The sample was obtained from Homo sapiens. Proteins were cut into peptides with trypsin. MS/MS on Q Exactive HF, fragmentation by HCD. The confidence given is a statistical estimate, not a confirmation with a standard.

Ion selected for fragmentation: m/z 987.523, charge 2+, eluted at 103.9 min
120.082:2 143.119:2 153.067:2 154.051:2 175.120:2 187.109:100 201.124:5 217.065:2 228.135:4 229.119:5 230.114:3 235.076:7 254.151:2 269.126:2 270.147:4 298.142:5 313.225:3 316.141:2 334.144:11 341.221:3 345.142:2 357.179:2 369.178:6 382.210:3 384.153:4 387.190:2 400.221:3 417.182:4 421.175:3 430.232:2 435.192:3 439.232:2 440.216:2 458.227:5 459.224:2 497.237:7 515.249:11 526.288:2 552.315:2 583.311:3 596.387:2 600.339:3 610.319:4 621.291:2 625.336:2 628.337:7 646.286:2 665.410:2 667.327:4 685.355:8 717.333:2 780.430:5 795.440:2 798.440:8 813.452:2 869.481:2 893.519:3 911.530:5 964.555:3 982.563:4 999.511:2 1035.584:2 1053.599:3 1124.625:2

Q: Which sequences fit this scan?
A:
* DLSAAGIGLLAAATQSLSM(ox)PA (0.99)

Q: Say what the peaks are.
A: y(2) = 187.11; a(2) = 201.12; internal SM(ox)-18 = 217.07; internal GIG = 228.14; b(2) = 229.12; internal TQ = 230.11; internal SM(ox) = 235.08; y(3)-64 = 270.15; b(3)-18 = 298.14; y(3) = 334.14; internal GIGL = 341.22; y(4)-64 = 357.18; b(4)-18 = 369.18; b(4) = 387.19; y(4) = 421.18; a(5) = 430.23; internal SLSM(ox) = 435.19; b(5)-18 = 440.22; b(5) = 458.23; b(6)-18 = 497.24; b(6) = 515.25; a(7) = 600.34; b(7)-18 = 610.32; y(6) = 621.29; b(7) = 628.34; b(8) = 685.36; b(9)-18 = 780.43; b(9) = 798.44; b(10)-18 = 893.52; b(10) = 911.53; b(11)-18 = 964.56; b(11) = 982.56; y(11)-64 = 999.51; b(12)-18 = 1035.58; b(12) = 1053.60; b(13) = 1124.63

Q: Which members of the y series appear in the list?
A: y2, y3, y4 and y6.

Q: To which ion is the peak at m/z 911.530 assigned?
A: Ion b(10) is the peak at m/z 911.530: the first 10 residues (DLSAAGIGLL), charge 1+.

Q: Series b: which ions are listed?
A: b2, b4, b5, b6, b7, b8, b9, b10, b11, b12 and b13.